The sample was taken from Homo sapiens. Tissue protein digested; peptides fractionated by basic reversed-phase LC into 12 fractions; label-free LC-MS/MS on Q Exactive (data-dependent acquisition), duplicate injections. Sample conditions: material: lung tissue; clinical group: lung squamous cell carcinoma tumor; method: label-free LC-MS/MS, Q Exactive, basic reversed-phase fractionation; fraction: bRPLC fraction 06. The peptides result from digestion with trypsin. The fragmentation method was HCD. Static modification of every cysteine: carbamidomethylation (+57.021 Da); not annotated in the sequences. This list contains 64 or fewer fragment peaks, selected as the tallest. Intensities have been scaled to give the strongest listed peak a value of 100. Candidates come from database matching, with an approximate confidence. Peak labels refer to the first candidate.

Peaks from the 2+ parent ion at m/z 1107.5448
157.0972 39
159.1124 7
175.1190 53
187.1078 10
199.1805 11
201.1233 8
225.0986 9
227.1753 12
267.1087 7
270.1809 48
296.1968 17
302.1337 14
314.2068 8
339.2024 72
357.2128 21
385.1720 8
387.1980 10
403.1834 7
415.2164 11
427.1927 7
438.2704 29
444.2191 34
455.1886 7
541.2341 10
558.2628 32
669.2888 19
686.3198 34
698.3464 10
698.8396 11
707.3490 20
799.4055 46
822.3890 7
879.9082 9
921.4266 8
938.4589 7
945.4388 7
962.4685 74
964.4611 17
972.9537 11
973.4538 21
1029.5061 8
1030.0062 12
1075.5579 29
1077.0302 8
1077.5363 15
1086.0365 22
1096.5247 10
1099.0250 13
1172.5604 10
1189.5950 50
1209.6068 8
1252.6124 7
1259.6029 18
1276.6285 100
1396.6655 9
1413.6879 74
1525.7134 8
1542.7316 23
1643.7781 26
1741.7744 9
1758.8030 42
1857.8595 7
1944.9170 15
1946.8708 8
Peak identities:
y1	175.1190
y3	387.1980
y4	444.2191
y5	558.2628
y6	686.3198
y7	799.4055
y8	962.4685
y9	1075.5579
y10	1189.5950
y11	1276.6285
y12	1413.6879
y12 2+	707.3490
y13	1542.7316
y14	1643.7781
y14 2+	822.3890
y15	1758.8030
y15 2+	879.9082
y16	1857.8595
y17	1944.9170
y17 2+	972.9537
y18 2+	1029.5061
b1	157.0972
b2	270.1809
b3	357.2128
b8	938.4589
b11	1252.6124
y4-NH3	427.1927
y5-NH3	541.2341
y6-NH3	669.2888
y8-NH3	945.4388
y10-NH3	1172.5604
y11-NH3	1259.6029
y12-NH3	1396.6655
y12-H2O 2+	698.3464
y12-NH3 2+	698.8396
y13-NH3	1525.7134
y15-NH3	1741.7744
b3-H2O	339.2024
b4-H2O	438.2704
precursor-NH3 2+	1099.0250
SV-CO internal	159.1124
SV internal	187.1078
IS internal	201.1233
HS internal	225.0986
EH internal	267.1087
SVD internal	302.1337
SVDT internal	403.1834
ISVD internal	415.2164
TEHS internal	455.1886
y17 2+ isotope	973.4538
y18 2+ isotope	1030.0062
Call: [+43.0058]-LISVDTEHSNIYLQNGPDR
Est. probability: 99%
Chemical formula: C94H148N28O34 | Mass error: +1.7 ppm | Backbone bonds with an ion: 17 of 18 | Protein match: Ceruloplasmin (CP, P00450) | Species: Homo sapiens | Observed mass: 2213.075 Da